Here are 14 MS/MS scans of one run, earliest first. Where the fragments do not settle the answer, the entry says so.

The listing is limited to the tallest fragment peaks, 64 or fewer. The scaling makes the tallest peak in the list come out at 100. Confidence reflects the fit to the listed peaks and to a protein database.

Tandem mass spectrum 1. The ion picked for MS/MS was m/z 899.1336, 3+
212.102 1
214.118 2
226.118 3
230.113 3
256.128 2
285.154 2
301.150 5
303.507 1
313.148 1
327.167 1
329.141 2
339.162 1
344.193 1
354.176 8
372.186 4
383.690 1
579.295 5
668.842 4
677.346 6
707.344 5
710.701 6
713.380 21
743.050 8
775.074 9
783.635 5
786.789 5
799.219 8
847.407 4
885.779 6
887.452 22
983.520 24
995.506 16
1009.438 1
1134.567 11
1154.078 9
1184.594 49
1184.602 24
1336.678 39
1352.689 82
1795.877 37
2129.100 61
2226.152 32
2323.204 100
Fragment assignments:
713.38	y7
995.51	y10
2129.10	y21
2226.15	y22
2323.20	y23
230.11	b3
301.15	b4
372.19	b5
212.10	b3-H2O
354.18	b5-H2O
344.19	a5
214.12	int(AAA)
285.15	int(NVA)
313.15	int(QSP)
Top candidate: SAAAAPPPPSNVAQSPQKPGQPPSTPSK picked at isotope +1 90%
Molecular formula: C117H188N34O39; Observed mass: 2694.379 Da (M+1 peak)

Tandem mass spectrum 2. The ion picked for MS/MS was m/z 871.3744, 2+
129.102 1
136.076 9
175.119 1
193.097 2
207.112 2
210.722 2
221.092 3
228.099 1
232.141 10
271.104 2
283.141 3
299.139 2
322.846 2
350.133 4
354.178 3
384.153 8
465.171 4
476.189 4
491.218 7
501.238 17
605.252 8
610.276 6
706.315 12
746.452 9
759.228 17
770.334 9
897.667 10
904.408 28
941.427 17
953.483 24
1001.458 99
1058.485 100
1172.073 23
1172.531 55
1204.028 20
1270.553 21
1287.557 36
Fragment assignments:
175.12	y1
232.14	y2
491.22	y5
605.25	y6
706.32	y7
904.41	y9
1001.46	y10
501.24	y10²⁺
1058.49	y11
1172.53	y12
1287.56	y13
221.09	b2
384.15	b3
1270.55	y13-NH3
193.10	a2
350.13	int(YAD)
136.08	immonium Y
Top candidate: GYYADNGPPTTNSGN(deam)GR 95%
Molecular formula: C72H104N22O29; Observed mass: 1740.734 Da

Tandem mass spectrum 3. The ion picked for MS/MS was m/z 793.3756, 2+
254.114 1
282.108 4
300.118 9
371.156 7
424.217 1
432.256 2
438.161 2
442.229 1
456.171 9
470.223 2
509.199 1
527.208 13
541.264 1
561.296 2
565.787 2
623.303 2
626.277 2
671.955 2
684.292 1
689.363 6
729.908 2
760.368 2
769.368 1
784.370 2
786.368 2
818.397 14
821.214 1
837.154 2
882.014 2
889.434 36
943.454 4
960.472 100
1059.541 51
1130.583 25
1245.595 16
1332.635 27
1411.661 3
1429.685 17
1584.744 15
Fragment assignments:
432.26	y3
561.30	y4
689.36	y5
818.40	y6
889.43	y7
960.47	y8
1059.54	y9
1130.58	y10
565.79	y10²⁺
1245.60	y11
623.30	y11²⁺
1332.64	y12
1429.69	y13
254.11	b3
456.17	b5
527.21	b6
626.28	b7
943.45	y8-NH3
438.16	b5-H2O
509.20	b6-H2O
784.37	precursor-H2O²⁺
282.11	int(PSD-H2O)
300.12	int(PSD)
371.16	int(APSD)
470.22	int(PSDAV)
541.26	int(PSDAVA)
Top candidate: (fo)-GAPSDAVAAEQEKER 85%
Molecular formula: C64H104N20O27; Observed mass: 1584.737 Da

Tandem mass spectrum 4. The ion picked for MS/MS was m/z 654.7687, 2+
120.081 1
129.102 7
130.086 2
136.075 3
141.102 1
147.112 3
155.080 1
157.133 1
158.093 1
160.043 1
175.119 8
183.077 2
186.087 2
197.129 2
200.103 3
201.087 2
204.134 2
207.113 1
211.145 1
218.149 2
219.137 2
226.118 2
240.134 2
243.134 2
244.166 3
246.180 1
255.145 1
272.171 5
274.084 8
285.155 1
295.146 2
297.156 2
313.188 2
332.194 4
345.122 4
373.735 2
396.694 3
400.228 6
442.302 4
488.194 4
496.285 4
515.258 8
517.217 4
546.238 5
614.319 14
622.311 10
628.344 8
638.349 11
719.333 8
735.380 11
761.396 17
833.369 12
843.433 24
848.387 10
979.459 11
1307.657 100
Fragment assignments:
147.11	y1
218.15	y2
332.19	y3
719.33	y7
833.37	y8
160.04	b1
274.08	b2
345.12	b3
129.10	y1-H2O
130.09	y1-NH3
517.22	y5-NH3
Top candidate: (fo)-MNAMNNASDNAK 40%
Observed mass: 1307.523 Da

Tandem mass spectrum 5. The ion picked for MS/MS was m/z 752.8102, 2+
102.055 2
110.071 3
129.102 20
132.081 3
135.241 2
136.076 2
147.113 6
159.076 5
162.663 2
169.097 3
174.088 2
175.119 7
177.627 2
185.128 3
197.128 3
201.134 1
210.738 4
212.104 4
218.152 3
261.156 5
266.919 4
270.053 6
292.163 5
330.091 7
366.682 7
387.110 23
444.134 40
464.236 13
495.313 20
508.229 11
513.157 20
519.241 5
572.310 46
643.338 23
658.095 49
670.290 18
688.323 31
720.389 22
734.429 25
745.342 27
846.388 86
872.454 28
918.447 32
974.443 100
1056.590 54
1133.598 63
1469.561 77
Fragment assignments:
147.11	y1
464.24	y4
688.32	y6
846.39	y8
974.44	y10
330.09	b2
387.11	b3
444.13	b4
129.10	y1-H2O
513.16	b5-H2O
110.07	immonium H
Top candidate: C(pyrocam)WGGSGAGTSHTDTK 75%
Observed mass: 1503.606 Da

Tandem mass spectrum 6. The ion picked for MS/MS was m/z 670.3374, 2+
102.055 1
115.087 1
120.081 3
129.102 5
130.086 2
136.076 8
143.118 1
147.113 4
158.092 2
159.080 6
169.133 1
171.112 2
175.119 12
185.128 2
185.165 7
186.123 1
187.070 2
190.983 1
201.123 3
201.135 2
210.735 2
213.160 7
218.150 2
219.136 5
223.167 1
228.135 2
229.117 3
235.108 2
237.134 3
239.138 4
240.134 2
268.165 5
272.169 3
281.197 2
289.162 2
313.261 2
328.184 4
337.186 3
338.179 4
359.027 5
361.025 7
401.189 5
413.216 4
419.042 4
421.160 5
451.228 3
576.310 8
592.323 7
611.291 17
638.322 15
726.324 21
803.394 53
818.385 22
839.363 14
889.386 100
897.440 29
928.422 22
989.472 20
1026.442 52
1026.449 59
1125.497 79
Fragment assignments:
175.12	y1
338.18	y2
611.29	y4
726.32	y5
889.39	y6
1026.45	y7
1125.50	y8
213.16	b2
158.09	y1-NH3
185.17	a2
237.13	int(VH)
136.08	immonium Y
Top candidate: IVVHYDC(cam)LYR picked at isotope +2 99%
Molecular formula: C61H92N16O16S; Observed mass: 1338.660 Da (M+2 peak)

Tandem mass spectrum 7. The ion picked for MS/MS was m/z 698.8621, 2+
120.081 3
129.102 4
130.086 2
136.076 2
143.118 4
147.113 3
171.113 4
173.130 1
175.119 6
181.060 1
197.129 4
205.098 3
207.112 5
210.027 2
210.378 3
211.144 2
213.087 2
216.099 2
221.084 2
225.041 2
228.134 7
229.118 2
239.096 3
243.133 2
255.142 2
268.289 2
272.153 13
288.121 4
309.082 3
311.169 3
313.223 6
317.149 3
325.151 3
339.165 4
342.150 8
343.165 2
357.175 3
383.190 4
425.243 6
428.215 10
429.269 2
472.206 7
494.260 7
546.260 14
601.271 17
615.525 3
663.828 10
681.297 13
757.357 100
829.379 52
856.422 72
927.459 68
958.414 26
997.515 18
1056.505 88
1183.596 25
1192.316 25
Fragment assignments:
175.12	y1
601.27	y5
757.36	y7
856.42	y8
927.46	y9
1056.51	y10
171.11	b2
228.13	b3
143.12	a2
216.10	int(NT)
243.13	int(LE)
357.18	int(EAVG)
Top candidate: GLGLEAVGVNTD(-h2o)NR 75% / GLGLEAVGVNT(-h2o)DNR 15%
Observed mass: 1395.710 Da

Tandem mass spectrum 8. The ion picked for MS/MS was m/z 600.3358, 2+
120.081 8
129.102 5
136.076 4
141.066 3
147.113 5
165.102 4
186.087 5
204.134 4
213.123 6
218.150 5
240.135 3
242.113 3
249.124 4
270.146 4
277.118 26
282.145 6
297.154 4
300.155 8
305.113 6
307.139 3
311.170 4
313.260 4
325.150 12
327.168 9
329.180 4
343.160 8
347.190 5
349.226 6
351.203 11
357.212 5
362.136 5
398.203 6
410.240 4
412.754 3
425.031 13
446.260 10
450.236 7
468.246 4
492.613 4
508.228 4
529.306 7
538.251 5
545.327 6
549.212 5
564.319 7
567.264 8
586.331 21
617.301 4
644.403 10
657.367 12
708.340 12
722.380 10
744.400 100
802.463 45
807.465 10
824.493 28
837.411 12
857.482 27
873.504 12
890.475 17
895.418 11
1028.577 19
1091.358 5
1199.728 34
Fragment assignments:
147.11	y1
218.15	y2
347.19	y3
446.26	y4
545.33	y5
644.40	y6
802.46	y8
873.50	y9
213.12	b2
327.17	b3
398.20	b4
129.10	y1-H2O
329.18	y3-H2O
Top candidate: (fo)-IANAGTVVVEAK 85%
Molecular formula: C52H90N14O18; Observed mass: 1198.657 Da

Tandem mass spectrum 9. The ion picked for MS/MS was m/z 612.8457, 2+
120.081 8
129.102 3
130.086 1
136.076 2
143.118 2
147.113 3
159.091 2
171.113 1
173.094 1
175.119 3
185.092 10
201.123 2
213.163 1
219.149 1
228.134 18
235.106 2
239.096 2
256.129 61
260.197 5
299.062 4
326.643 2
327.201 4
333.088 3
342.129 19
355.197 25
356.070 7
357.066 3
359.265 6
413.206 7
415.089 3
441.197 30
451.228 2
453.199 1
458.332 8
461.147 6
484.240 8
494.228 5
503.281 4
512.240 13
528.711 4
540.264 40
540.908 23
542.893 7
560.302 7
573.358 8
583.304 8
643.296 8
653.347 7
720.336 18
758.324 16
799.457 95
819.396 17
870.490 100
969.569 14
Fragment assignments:
147.11	y1
260.20	y2
359.27	y3
458.33	y4
573.36	y5
799.46	y7
870.49	y8
969.57	y9
185.09	b2
256.13	b3
355.20	b4
129.10	y1-H2O
130.09	y1-NH3
228.13	a3
327.20	a4
143.12	int(AV-CO)
171.11	int(AV)
342.13	int(PED)
441.20	int(PEDV)
540.26	int(PEDVV)
653.35	int(PEDVVI)
Top candidate: (fo)-VGAVAPEDVVIK 90%
Molecular formula: C55H93N13O18; Observed mass: 1223.677 Da

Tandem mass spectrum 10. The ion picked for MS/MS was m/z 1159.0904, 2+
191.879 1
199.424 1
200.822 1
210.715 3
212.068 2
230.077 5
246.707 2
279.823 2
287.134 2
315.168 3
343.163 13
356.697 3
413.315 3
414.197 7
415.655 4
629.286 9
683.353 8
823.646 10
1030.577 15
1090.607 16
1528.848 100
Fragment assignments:
1090.61	y10
1528.85	y14
230.08	b3
343.16	b4
414.20	b5
629.29	b7
212.07	b3-H2O
315.17	a4
287.13	int(ANT)
Top candidate: (fo)-GSGIANTC(cam)PVLESGTTNLKELK 40%
Observed mass: 2316.166 Da

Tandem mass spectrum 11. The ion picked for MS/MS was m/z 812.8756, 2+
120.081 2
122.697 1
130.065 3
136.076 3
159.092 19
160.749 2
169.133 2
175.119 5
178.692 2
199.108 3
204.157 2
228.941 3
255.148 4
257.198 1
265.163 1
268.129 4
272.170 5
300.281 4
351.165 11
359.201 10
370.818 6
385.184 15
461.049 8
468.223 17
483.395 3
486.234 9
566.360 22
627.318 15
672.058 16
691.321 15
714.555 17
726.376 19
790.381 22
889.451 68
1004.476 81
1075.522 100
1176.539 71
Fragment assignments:
175.12	y1
272.17	y2
359.20	y3
691.32	y6
790.38	y7
199.11	b2
385.18	b3
486.23	b4
255.15	y2-NH3
627.32	y6-CH4SO
889.45	y8-CH4SO
1004.48	y9-CH4SO
468.22	b4-H2O
136.08	immonium Y
159.09	immonium W
Top candidate: (fo)-LGWTADYVM(ox)ANSPR 90%
Molecular formula: C71H105N19O23S; Observed mass: 1623.737 Da

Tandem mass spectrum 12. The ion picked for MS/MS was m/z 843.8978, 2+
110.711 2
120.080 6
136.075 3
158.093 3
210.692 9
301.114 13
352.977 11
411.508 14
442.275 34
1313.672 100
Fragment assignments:
442.28	y4
1313.67	y11
301.11	b3
158.09	y1-NH3
120.08	immonium F
136.08	immonium Y
Top candidate: ADNAFYIFADDVAPR picked at isotope +2 25% / ADN(deam)AFYIFADDVAPR picked at isotope +1 10%
Observed mass: 1685.781 Da (M+2 peak)

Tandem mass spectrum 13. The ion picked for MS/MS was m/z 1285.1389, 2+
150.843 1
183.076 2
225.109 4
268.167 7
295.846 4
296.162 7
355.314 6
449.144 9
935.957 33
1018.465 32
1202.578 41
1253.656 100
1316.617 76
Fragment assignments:
1253.66	y12
183.08	b2
296.16	b3
1018.47	b9
1202.58	b11
1316.62	b12
268.17	a3
Top candidate: (fo)-GPIQNLDDHLANPTAVNAFAYATK 30%
Observed mass: 2568.263 Da

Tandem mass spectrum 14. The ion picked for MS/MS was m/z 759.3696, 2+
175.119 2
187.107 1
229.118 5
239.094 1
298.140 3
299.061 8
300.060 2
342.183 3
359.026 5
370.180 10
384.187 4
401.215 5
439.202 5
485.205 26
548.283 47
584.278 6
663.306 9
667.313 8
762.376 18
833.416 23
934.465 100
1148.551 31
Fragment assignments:
175.12	y1
401.22	y3
548.28	y4
663.31	y5
762.38	y6
833.42	y7
934.47	y8
1148.55	y10
370.18	b3
485.21	b4
584.28	b5
384.19	y3-NH3
667.31	b6-H2O
342.18	a3
229.12	int(LD)
Top candidate: C(pyrocam)LLDVTAVDFPER 70%
Observed mass: 1516.725 Da

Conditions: The material is from Chlamydomonas reinhardtii. Protein cleavage by trypsin. Analysis was carried out on Q Exactive HF.